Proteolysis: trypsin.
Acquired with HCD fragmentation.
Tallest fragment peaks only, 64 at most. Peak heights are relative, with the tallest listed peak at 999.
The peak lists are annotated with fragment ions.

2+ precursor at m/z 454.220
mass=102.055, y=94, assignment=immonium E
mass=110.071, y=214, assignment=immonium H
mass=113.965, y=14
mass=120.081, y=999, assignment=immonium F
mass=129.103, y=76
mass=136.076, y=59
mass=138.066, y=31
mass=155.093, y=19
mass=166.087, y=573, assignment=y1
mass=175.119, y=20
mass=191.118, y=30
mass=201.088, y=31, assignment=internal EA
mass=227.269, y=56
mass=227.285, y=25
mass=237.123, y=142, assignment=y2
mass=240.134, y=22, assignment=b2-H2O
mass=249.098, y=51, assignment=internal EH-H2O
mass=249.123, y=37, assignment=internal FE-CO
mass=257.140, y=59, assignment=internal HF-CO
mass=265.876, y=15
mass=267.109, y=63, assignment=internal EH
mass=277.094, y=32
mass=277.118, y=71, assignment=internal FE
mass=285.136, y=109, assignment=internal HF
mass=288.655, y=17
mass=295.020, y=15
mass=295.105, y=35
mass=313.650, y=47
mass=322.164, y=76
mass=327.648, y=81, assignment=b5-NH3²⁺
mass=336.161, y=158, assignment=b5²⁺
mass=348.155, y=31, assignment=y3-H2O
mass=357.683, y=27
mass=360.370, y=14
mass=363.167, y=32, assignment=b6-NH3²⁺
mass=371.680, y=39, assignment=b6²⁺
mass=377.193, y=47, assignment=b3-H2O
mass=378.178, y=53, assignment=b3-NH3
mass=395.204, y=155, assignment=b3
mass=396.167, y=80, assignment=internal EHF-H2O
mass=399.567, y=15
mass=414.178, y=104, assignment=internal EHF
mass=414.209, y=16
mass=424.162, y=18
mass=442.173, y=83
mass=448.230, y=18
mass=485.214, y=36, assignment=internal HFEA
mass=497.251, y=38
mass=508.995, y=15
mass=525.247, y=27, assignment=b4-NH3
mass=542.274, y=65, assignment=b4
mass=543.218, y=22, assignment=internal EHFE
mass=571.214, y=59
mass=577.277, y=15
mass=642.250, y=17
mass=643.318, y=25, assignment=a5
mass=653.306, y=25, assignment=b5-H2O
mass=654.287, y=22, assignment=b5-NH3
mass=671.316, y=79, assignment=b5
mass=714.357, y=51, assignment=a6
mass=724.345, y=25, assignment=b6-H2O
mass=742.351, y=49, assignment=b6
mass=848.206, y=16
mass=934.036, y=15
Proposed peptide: KEHFEAF
How sure: probable, 90%
Molecular formula: C43H58N10O12 | Intensity explained: 80% | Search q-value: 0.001 | Neutral mass: 906.425 Da | Stretches of unproven order: K1-H3